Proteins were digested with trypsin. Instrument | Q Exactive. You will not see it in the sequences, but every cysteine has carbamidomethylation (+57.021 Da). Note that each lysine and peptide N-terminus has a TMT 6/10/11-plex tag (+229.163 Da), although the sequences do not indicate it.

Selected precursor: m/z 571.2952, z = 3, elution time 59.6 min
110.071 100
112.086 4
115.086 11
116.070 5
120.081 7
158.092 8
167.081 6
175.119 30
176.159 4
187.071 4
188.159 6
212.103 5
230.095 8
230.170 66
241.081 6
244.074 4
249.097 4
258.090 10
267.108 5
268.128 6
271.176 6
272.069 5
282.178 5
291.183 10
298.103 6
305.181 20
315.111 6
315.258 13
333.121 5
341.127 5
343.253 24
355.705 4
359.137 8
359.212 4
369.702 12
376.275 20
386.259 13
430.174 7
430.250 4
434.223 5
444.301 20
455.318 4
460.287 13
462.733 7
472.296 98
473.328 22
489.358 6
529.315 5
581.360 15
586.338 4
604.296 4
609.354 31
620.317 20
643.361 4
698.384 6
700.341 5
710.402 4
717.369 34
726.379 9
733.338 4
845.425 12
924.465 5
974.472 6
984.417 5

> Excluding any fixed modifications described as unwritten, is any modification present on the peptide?
The answer is no.

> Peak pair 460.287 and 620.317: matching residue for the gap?
The separation is 160.030, consistent with cysteine (C) with carbamidomethylation at residue mass 160.031.

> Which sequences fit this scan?
LEHEEGAPCTAIR
Estimated confidence: near certain, 99%

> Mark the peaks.
110.071 = imm H; 112.086 = imm R-NH3; 158.092 = y1-NH3; 175.119 = y1; 187.071 = EG internal; 230.095 = PC-CO internal; 230.170 = tag ion; 249.097 = EH-H2O internal; 258.090 = PC internal; 267.108 = EH internal; 271.176 = y2-NH3; 305.181 = b3++; 315.111 = CTA-H2O internal; 315.258 = a1; 333.121 = CTA internal; 341.127 = PCT-H2O internal; 343.253 = b1; 359.137 = PCT internal; 369.702 = b4++; 430.174 = APCT internal; 434.223 = b5++; 444.301 = a2; 460.287 = y4; 462.733 = b6++; 472.296 = b2; 581.360 = a3; 609.354 = b3; 620.317 = y5; 700.341 = y6-NH3; 717.369 = y6; 845.425 = y8; 924.465 = b6; 974.472 = y9

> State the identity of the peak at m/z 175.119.
At m/z 175.119: y1, corresponding to the last residue (R), charge 1+.